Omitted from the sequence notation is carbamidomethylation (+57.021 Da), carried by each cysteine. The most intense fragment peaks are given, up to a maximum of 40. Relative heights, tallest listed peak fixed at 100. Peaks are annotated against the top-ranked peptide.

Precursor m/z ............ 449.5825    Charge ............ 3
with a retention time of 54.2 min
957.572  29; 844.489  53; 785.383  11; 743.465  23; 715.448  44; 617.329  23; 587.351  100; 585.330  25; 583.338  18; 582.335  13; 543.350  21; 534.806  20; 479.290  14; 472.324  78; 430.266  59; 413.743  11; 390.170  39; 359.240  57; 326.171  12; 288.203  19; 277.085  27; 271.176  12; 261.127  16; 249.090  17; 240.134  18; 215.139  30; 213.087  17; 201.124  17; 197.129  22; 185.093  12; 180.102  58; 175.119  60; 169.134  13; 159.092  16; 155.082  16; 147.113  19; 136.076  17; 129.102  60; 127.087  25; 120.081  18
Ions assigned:
- 175.119: y1
- 288.203: y2
- 359.240: y3
- 472.324: y4
- 587.351: y5
- 715.448: y6
- 844.489: y7
- 957.572: y8
- 479.290: y8 2+
- 617.329: y10 2+
- 261.127: b2
- 390.170: b3
- 271.176: y2-NH3
- 413.743: y7-H2O 2+
- 534.806: y9-H2O 2+
- 585.330: y10-CH4SO 2+
- 197.129: b2-CH4SO
- 326.171: b3-CH4SO
- 249.090: internal M[Oxidation]E-CO
- 277.085: internal M[Oxidation]E
Top candidate: IM[Oxidation]ELEKDLALR (confidence 0.99)
Modified residues: oxidation on M2
Formula: C58H103N15O19S
Bonds covered: 10 of 10
Protein match: CAP-Gly domain-containing linker protein 1 (CLIP1, P30622)
Protein positions: 512-522
Organism: Homo sapiens
Measured neutral mass: 1345.726 Da

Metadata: Sample: Homo sapiens. Sample conditions: clinical group: histologically normal; time: fetal; material: heart; extract: basic reversed-phase peptide fractionation; method: basic reversed-phase fractionation, LTQ Orbitrap Elite; fraction: 07. The protease used was trypsin. Ion dissociation was performed by HCD.